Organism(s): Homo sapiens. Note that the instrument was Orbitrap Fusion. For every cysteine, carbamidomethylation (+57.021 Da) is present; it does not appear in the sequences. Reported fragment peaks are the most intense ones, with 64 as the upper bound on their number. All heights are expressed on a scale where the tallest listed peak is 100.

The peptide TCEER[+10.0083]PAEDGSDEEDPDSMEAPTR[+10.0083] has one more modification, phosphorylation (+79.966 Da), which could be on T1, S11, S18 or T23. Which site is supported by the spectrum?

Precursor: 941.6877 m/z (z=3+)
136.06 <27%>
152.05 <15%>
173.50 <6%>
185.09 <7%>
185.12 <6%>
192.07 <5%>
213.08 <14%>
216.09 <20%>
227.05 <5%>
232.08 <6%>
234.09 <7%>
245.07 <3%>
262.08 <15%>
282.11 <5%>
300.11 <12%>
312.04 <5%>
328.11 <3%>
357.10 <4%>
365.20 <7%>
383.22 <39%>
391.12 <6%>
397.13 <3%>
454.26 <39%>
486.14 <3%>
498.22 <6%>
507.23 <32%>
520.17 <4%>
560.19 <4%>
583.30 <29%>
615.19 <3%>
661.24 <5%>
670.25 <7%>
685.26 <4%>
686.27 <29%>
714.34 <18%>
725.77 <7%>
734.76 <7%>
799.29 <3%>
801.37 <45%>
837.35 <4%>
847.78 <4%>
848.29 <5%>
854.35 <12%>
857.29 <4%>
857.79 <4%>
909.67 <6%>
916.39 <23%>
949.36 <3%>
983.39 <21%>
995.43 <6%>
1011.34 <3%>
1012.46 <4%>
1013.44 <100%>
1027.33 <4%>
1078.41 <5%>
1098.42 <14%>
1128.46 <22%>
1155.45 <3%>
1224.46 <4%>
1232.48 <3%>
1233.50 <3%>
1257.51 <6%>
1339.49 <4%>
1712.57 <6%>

Checked against y9²⁺ at 507.23, y7 at 801.37 and y9 at 1013.44: S11 fits, no fit for S18. The assignment to S11 agrees with b2 at 262.08, b5 at 686.27 and b8 at 983.39, while the assignment to T1 does not. The evidence from y3 at 383.22, y7 at 801.37 and y9 at 1013.44 fits S11 and not T23. site: S11 | peptide: TCEER[+10.0083]PAEDGS[+79.9663]DEEDPDSMEAPTR[+10.0083].

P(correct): 99%
Annotated peaks: 185.09 (DP-CO internal) | 185.12 (y1) | 213.08 (DP internal) | 234.09 (a2) | 245.07 (ED internal) | 262.08 (b2) | 282.11 (PDS-H2O internal) | 300.11 (PDS internal) | 328.11 (DPD internal) | 383.22 (y3) | 391.12 (b3) | 454.26 (y4) | 498.22 (y9-H2O²⁺) | 507.23 (y9²⁺) | 520.17 (b4) | 560.19 (PDSME internal) | 583.30 (y5) | 670.25 (b12-H3PO4²⁺) | 685.26 (y12-NH3²⁺) | 686.27 (b5) | 714.34 (y6) | 734.76 (b13-H3PO4²⁺) | 799.29 (b14-H3PO4²⁺) | 801.37 (y7) | 854.35 (b7) | 916.39 (y8) | 983.39 (b8) | 995.43 (y9-H2O) | 1013.44 (y9) | 1098.42 (b9) | 1128.46 (y10) | 1155.45 (b10) | 1224.46 (b11-H3PO4) | 1232.48 (y22-H3PO4²⁺) | 1257.51 (y11) | 1339.49 (b12-H3PO4) | 1712.57 (b15-H3PO4)